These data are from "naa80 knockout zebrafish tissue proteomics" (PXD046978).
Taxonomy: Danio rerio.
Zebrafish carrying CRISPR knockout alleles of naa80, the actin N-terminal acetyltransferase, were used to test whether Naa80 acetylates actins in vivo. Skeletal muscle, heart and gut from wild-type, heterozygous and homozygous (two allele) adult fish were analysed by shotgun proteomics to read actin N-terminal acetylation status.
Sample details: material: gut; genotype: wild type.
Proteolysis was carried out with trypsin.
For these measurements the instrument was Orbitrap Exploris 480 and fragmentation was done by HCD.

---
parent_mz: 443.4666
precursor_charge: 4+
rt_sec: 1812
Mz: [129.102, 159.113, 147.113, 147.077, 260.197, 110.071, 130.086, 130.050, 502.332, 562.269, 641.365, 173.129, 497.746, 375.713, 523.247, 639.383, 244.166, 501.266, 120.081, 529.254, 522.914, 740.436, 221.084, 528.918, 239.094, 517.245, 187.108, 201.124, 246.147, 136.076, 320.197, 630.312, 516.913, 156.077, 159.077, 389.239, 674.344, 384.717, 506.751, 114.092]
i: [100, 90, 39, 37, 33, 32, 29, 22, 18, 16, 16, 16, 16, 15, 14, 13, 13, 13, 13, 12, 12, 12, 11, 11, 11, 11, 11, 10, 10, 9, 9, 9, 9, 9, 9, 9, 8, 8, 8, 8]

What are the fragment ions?
mz,ion
110.07,immonium H
129.10,y1-H2O
130.09,y1-NH3
147.11,y1
159.11,a2
187.11,b2
260.20,y2
320.20,y5++
375.71,y6-H2O++
384.72,y6++
389.24,y3
497.75,y8-H2O++
501.27,b5
506.75,y8++
528.92,y13+++
529.25,y13+++ isotope
562.27,y9-H2O++
630.31,b6
639.38,y5

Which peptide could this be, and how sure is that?
SVKGEEEEDEHLELK [confident]

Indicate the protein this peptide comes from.
Dolichyl-diphosphooligosaccharide--protein glycosyltransferase subunit 1 (rpn1, Q8AYB9), residues 78 to 92.

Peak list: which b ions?
b2, b5 and b6.